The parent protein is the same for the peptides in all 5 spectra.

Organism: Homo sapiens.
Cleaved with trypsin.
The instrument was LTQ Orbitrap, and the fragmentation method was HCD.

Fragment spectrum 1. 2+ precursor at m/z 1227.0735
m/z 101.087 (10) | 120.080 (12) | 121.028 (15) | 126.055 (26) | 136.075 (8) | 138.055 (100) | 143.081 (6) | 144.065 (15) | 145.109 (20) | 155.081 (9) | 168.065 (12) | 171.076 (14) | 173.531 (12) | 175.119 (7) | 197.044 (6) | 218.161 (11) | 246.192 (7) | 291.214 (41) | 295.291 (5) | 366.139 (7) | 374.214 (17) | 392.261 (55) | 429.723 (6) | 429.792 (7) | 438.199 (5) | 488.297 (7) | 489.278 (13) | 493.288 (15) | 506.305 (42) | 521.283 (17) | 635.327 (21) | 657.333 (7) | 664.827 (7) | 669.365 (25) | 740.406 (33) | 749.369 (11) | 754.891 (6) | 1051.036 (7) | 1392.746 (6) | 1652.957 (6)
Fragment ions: [(291.214, "y1+"), (392.261, "y2+"), (506.305, "y3+"), (669.365, "y4+"), (740.406, "y5+"), (374.214, "b2+"), (521.283, "b3+"), (635.327, "b4+"), (749.369, "b5+"), (488.297, "y3-H2O+"), (489.278, "y3-NH3+"), (218.161, "a1+"), (493.288, "a3+"), (120.080, "immonium F"), (136.075, "immonium Y"), (145.109, "intact tag")]
Candidates:
* [iTRAQ4plex]-TQFNNNEYSQDLDAYNTK[iTRAQ4plex] 99%

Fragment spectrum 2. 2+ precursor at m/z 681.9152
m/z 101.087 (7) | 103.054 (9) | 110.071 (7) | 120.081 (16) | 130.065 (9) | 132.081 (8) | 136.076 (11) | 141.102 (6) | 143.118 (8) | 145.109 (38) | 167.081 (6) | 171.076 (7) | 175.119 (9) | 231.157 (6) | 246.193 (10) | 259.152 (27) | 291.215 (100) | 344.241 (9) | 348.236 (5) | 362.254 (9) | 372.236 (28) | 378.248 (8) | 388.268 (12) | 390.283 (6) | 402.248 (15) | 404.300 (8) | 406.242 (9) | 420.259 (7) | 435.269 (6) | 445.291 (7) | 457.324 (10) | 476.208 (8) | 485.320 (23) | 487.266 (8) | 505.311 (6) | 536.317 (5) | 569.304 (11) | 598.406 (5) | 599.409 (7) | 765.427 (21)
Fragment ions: [(291.215, "y1+"), (406.242, "y2+"), (569.304, "y3+"), (765.427, "y5+"), (259.152, "b1+"), (372.236, "b2+"), (485.320, "b3+"), (598.406, "b4+"), (231.157, "a1+"), (344.241, "a2+"), (457.324, "a3+"), (136.076, "immonium Y"), (145.109, "intact tag")]
Candidates:
* [iTRAQ4plex]-NIILPVYDK[iTRAQ4plex] 99%

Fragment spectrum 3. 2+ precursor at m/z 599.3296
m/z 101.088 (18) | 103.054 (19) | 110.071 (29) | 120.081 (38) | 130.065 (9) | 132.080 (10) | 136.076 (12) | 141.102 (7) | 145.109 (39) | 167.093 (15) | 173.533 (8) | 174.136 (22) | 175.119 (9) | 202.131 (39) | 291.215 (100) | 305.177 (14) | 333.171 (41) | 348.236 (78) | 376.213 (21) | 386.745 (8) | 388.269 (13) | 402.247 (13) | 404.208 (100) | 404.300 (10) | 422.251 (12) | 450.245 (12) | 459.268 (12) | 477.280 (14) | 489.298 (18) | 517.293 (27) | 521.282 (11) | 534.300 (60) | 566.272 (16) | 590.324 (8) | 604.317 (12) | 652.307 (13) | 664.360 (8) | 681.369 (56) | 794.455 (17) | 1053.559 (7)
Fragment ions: [(291.215, "y1+"), (348.236, "y2+"), (477.280, "y3+"), (534.300, "y4+"), (681.369, "y5+"), (794.455, "y6+"), (202.131, "b1+"), (333.171, "b2+"), (404.208, "b3+"), (517.293, "b4+"), (664.360, "b5+"), (459.268, "y3-H2O+"), (174.136, "a1+"), (305.177, "a2+"), (376.213, "a3+"), (489.298, "a4+"), (590.324, "p-H2O++"), (120.081, "immonium F"), (145.109, "intact tag")]
Candidates:
* [iTRAQ4plex]-GMALFGEGK[iTRAQ4plex] 99%

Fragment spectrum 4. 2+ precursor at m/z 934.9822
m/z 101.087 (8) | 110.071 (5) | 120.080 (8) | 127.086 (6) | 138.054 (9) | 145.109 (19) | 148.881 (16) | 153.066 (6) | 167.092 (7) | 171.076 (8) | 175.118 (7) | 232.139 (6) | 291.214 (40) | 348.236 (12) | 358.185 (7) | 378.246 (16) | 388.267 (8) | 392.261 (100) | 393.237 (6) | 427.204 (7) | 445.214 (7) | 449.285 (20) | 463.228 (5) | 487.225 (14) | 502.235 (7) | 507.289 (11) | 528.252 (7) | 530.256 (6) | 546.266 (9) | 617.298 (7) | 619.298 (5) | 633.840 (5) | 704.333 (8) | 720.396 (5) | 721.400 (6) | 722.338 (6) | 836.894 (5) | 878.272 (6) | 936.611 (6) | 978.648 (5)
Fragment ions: [(291.214, "y1+"), (392.261, "y2+"), (507.289, "y3+"), (720.396, "y5+"), (232.139, "b1+"), (463.228, "b4+"), (722.338, "b7+"), (358.185, "b3-H2O+"), (445.214, "b4-H2O+"), (546.266, "b5-H2O+"), (617.298, "b6-H2O+"), (704.333, "b7-H2O+"), (145.109, "intact tag")]
Candidates:
* [iTRAQ4plex]-SGSSTASWIQNVDTK[iTRAQ4plex] 99%

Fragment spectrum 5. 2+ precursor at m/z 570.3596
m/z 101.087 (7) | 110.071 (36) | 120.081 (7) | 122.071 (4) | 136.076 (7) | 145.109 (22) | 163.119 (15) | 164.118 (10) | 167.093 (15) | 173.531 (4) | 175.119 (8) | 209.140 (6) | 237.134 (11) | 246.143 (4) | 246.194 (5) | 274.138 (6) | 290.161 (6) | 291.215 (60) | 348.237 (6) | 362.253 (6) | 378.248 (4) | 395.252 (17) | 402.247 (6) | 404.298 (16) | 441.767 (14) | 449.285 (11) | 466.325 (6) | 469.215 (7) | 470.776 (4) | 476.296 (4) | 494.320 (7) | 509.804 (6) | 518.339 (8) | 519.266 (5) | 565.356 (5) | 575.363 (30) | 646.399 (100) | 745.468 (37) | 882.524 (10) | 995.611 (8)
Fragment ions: [(291.215, "y1+"), (404.298, "y2+"), (518.339, "y3+"), (575.363, "y4+"), (646.399, "y5+"), (745.468, "y6+"), (882.524, "y7+"), (441.767, "y7++"), (395.252, "b2+"), (494.320, "b3+"), (565.356, "b4+"), (466.325, "a3+"), (209.140, "internal HV-CO"), (237.134, "internal HV"), (110.071, "immonium H"), (145.109, "intact tag")]
Candidates:
* [iTRAQ4plex]-LHVAGNLK[iTRAQ4plex] 99%

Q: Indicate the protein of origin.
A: Apolipoprotein B-100 (APOB, P04114).